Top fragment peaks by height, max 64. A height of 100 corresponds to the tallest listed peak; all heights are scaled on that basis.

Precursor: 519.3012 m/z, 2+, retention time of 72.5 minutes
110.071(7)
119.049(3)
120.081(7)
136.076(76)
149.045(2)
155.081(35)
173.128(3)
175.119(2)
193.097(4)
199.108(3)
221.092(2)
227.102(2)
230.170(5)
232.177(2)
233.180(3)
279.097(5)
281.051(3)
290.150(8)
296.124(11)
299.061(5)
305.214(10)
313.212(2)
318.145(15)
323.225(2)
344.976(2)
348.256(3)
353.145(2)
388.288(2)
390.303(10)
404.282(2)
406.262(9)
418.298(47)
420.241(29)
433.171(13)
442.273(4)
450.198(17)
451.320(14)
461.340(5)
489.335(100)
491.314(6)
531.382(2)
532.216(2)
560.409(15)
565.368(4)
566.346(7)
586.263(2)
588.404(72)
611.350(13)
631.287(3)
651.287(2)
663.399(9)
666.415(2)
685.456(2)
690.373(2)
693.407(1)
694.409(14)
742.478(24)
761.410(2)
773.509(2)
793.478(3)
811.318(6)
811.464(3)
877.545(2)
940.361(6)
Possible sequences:
  [+304.2071]-LAVPGYN (98%)
Modified residues: a TMTpro tag on the N-terminus; Monoisotopic mass: 1036.5878 Da; Matched intensity: 68%; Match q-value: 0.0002; Protein match: Cytochrome c oxidase copper chaperone COX11 (Cox11, D3ZNJ0); Protein positions: 307-313; Neutral mass: 1036.588 Da; Order not fixed by the main ion series: Y6-N7
Assignments: 136.076 [Y immonium], 155.081 [PG internal], 193.097 [GY-CO internal], 221.092 [GY internal], 279.097 [y2-NH3], 296.124 [y2], 305.214 [cleaved tag], 318.145 [PGY internal], 353.145 [y3], 390.303 [a1], 418.298 [b1], 433.171 [y4-NH3], 450.198 [y4], 461.340 [a2], 489.335 [b2], 560.409 [a3], 588.404 [b3], 685.456 [b4], 742.478 [b5]

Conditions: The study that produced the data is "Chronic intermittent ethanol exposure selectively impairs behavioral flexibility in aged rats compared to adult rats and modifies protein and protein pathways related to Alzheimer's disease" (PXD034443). In terms of species, the sample is from Rattus norvegicus. Recorded for this sample: material: hippocampus; time: aged (70 weeks old at start); tmt mix: ethanol gavage and water gavage rats; fraction: 8. The peptides result from digestion with trypsin. Measured on Q Exactive HF.